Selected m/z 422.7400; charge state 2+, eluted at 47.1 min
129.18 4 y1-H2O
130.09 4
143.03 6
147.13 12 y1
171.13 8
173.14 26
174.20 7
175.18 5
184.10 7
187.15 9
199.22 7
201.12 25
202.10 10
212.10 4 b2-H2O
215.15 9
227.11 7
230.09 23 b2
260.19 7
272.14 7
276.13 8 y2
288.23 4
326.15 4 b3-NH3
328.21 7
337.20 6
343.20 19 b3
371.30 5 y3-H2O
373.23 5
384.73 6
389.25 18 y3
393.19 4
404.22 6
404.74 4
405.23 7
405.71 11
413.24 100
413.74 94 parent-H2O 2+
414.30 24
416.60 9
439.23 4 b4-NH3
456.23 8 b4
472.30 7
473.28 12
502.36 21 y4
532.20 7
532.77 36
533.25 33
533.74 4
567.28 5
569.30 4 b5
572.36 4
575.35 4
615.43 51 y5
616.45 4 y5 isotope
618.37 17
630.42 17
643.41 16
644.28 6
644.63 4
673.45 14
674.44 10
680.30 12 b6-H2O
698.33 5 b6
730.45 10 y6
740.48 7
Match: NDLLIEK
Match probability: 99%
Theoretical neutral mass: 843.4702 Da
Matched intensity: 37%
From protein: K Homology domain-containing protein (AB1Y20_013767, A0AB34IGE5)
Location: 173-179
Organism: Prymnesium parvum
Precursor neutral mass: 843.465 Da

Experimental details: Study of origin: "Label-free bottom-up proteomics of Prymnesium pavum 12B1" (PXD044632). The sample was obtained from Prymnesium parvum. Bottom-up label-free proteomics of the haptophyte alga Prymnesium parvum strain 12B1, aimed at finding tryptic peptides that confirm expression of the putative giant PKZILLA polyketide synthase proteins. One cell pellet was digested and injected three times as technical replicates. Recorded for this sample: strain: 12B1; material: lyophilized cell pellet; extract: tryptic peptides (urea/SDS lysate). The digestion used trypsin. Run on Orbitrap Fusion, fragmented with CID. Expect fragment mass errors of up to 0.5 m/z.